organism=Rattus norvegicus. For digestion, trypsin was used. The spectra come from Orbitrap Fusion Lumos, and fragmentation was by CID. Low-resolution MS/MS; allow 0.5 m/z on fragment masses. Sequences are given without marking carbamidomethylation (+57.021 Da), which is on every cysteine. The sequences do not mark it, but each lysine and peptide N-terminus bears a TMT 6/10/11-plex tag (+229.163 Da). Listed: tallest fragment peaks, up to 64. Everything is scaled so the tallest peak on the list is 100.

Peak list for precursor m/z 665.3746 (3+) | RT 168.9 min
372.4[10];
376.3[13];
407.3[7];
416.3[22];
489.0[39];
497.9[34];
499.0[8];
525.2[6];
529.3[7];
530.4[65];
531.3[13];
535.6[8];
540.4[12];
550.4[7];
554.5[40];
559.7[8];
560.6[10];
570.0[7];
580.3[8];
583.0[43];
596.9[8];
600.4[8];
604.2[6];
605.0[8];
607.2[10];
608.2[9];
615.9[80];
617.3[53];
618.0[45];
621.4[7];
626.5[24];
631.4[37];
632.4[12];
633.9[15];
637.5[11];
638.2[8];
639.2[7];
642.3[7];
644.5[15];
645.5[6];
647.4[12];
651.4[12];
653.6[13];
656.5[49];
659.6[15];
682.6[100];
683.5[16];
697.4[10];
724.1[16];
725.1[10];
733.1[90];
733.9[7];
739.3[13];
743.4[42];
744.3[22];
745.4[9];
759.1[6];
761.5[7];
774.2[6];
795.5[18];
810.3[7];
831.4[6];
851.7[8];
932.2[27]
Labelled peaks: y1 = 376.3; y2-NH3 = 416.3; b7(2+) = 489.0; y3 = 530.4; y3 13C = 531.3; y4 = 631.4; y4 13C = 632.4; precursor-H2O(3+) = 659.6; b10(2+) = 682.6; b11(2+) = 733.1
Top hit: FSVATQICNITPGK
Confidence: 0.90
Modified residues: only the fixed ones
Elemental formula: C83[13C]8H150N20[15N]2O25S
Error: -2.6 ppm
Explained intensity: 32%
Bonds covered: 4 of 13
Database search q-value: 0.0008
Neutral mass: 1993.102 Da
Residues the ladder does not order: F1-I7, C8-I10, P12-G13